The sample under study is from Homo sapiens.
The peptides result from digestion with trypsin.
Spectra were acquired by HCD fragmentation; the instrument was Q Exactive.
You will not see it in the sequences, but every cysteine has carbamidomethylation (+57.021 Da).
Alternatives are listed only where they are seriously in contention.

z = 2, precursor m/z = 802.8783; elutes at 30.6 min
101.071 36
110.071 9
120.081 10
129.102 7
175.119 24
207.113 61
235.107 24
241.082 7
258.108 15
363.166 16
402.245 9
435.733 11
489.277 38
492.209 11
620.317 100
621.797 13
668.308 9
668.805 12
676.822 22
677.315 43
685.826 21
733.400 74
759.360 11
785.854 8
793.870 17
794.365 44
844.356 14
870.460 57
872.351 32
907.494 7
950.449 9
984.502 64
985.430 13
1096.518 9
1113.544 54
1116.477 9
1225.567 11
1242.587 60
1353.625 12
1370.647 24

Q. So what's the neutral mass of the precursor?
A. 1603.742 Da = 2 × (m/z − 1.00728).

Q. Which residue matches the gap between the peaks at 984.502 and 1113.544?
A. Observed difference: 129.042. Matching residue: glutamate (E). Residue mass: 129.043.

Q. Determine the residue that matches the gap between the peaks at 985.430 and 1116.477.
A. That is a gap of 131.047, so it matches methionine (M) (residue mass 131.040).

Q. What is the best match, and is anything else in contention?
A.
* SFQEENHIMSNLR (99%)

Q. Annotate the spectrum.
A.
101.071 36 imm(Q)
110.071 9 imm(H)
120.081 10 imm(F)
129.102 7 n/a
175.119 24 y1+
207.113 61 a2+
235.107 24 b2+
241.082 7 n/a
258.108 15 int(QE)
363.166 16 b3+
402.245 9 y3+
435.733 11 y7++
489.277 38 y4+
492.209 11 b4+
620.317 100 y5+
621.797 13 y10++
668.308 9 n/a
668.805 12 n/a
676.822 22 y11-H2O++
677.315 43 y11-NH3++
685.826 21 y11++
733.400 74 y6+
759.360 11 y12++
785.854 8 n/a
793.870 17 precursor-H2O++
794.365 44 precursor-NH3++
844.356 14 a7+
870.460 57 y7+
872.351 32 b7+
907.494 7 n/a
950.449 9 n/a
984.502 64 y8+
985.430 13 b8+
1096.518 9 y9-NH3+
1113.544 54 y9+
1116.477 9 b9+
1225.567 11 y10-NH3+
1242.587 60 y10+
1353.625 12 y11-NH3+
1370.647 24 y11+

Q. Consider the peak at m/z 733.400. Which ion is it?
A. m/z 733.400 is identified as y6+, representing the last 6 residues (IMSNLR), charge 1+.